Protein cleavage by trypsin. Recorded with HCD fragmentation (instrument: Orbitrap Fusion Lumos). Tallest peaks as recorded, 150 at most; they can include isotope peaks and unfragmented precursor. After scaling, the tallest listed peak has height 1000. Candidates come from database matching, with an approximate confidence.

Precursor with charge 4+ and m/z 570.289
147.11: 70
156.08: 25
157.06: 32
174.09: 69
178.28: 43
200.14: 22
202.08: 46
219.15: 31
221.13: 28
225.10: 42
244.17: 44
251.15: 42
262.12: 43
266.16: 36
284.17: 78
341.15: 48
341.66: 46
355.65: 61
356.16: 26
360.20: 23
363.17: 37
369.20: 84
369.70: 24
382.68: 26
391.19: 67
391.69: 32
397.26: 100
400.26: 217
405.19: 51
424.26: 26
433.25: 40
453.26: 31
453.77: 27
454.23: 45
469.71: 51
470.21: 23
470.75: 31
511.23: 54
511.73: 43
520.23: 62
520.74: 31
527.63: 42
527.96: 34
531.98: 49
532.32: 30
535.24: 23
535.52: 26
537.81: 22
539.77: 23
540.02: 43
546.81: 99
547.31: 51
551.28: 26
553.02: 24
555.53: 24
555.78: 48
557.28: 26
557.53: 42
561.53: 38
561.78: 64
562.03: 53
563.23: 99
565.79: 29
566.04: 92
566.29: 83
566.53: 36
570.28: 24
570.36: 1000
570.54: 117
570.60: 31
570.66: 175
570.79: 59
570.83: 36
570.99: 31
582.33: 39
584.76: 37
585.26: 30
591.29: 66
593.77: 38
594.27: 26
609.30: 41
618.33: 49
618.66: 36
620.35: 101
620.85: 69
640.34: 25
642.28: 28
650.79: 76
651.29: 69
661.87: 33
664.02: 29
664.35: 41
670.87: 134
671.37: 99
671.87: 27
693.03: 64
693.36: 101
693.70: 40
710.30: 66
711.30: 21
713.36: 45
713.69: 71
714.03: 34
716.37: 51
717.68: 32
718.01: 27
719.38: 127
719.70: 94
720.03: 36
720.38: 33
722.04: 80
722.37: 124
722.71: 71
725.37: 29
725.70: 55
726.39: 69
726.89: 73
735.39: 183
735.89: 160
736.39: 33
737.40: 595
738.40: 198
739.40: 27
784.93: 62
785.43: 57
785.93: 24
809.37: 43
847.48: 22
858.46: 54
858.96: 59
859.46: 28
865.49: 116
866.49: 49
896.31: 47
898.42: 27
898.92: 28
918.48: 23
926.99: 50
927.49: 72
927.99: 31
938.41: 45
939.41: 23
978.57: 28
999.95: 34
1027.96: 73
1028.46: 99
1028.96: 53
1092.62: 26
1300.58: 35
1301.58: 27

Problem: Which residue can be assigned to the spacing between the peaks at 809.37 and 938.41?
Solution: The match is glutamate (E): gap 129.04, residue mass 129.04.

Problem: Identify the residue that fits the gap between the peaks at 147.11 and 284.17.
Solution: The gap is 137.06, which matches histidine (H), residue mass 137.06.

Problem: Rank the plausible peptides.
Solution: NSSHHFVETFNIKPQDLHK
Posterior probability: 0.99

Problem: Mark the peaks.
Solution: 147.11 -> y(1), 174.09 -> a(2), 202.08 -> b(2), 225.10 -> int SH, 251.15 -> int LH, 262.12 -> int FN, 266.16 -> y(2)-H2O, 284.17 -> y(2), 341.15 -> int PQD, 355.65 -> b(6)++, 356.16 -> b(6)++ isotope, 360.20 -> y(6)-H2O++, 363.17 -> int TFN, 369.20 -> y(6)++, 369.70 -> y(6)++ isotope, 397.26 -> y(3), 405.19 -> b(7)++, 433.25 -> y(7)++, 454.23 -> int PQDL, 469.71 -> b(8)++, 470.21 -> b(8)++ isotope, 511.23 -> b(9)-H2O++, 511.73 -> b(9)-H2O++ isotope, 520.23 -> b(9)++, 520.74 -> b(9)++ isotope, 535.24 -> a(5), 537.81 -> y(9)-H2O++, 546.81 -> y(9)++, 547.31 -> y(9)++ isotope, 563.23 -> b(5), 565.79 -> precursor-H2O++++, 566.04 -> precursor-NH3++++, 566.29 -> precursor-NH3++++ isotope, 566.53 -> precursor-NH3++++ 2nd isotope, 584.76 -> b(10)-H2O++, 585.26 -> b(10)-H2O++ isotope, 591.29 -> int PQDLH, 593.77 -> b(10)++, 594.27 -> b(10)++ isotope, 618.33 -> y(15)+++, 618.66 -> y(15)+++ isotope, 620.35 -> y(10)++, 620.85 -> y(10)++ isotope, 640.34 -> y(5), 642.28 -> b(11)-NH3++, 650.79 -> b(11)++, 651.29 -> b(11)++ isotope, 661.87 -> y(11)-H2O++, 664.02 -> y(16)+++, 664.35 -> y(16)+++ isotope, 670.87 -> y(11)++, 671.37 -> y(11)++ isotope, 671.87 -> y(11)++ 2nd isotope, 693.03 -> y(17)+++, 693.36 -> y(17)+++ isotope, 693.70 -> y(17)+++ 2nd isotope, 710.30 -> b(6), 711.30 -> b(6) isotope, 719.38 -> y(6)-H2O, 720.38 -> y(6)-H2O isotope, 722.04 -> y(18)+++, 722.37 -> y(18)+++ isotope, 722.71 -> y(18)+++ 2nd isotope, 726.39 -> y(12)-H2O++, 726.89 -> y(12)-H2O++ isotope, 735.39 -> y(12)++, 735.89 -> y(12)++ isotope, 736.39 -> y(12)++ 2nd isotope, 737.40 -> y(6), 738.40 -> y(6) isotope, 739.40 -> y(6) 2nd isotope, 784.93 -> y(13)++, 785.43 -> y(13)++ isotope, 785.93 -> y(13)++ 2nd isotope, 809.37 -> b(7), 847.48 -> y(7)-H2O, 858.46 -> y(14)++, 858.96 -> y(14)++ isotope, 859.46 -> y(14)++ 2nd isotope, 865.49 -> y(7), 866.49 -> y(7) isotope, 918.48 -> y(15)-NH3++, 926.99 -> y(15)++, 927.49 -> y(15)++ isotope, 927.99 -> y(15)++ 2nd isotope, 938.41 -> b(8), 939.41 -> b(8) isotope, 978.57 -> y(8), 1092.62 -> y(9), 1300.58 -> b(11), 1301.58 -> b(11) isotope